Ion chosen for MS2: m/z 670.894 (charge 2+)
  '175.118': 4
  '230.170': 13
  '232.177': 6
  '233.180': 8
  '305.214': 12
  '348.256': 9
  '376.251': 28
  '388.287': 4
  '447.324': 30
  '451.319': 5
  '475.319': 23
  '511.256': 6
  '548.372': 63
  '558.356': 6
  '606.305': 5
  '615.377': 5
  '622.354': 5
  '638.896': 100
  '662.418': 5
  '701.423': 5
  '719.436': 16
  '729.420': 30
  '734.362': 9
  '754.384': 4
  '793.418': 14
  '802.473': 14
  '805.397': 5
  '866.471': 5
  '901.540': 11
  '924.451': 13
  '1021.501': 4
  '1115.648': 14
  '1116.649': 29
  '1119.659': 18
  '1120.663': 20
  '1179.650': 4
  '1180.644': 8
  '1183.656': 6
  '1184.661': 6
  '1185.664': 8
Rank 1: [TMTpro]-AVM[Oxidation]GNPK[TMTpro]
Estimated confidence: near certain
Runners-up: -
Matched intensity: 67% | Bond coverage: 6 of 6 | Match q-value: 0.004 | Peptide ends: one end was not made by the enzyme
Peak annotations: cleaved tag 305.214, a1 348.256, b1 376.251, a2 447.324, y1 451.319, b2 475.319, y2 548.372, b3-64 558.356, b4-64 615.377, b3 622.354, parent-64^2 638.896, y3 662.418, y4-18 701.423, y4 719.436, b5-64 729.420, b5 793.418, y5-64 802.473, y5 866.471, y6-64 901.540

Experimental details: Sample: Homo sapiens. Digestion protease: trypsin. Precursors were fragmented using HCD; instrument: Orbitrap Exploris 480.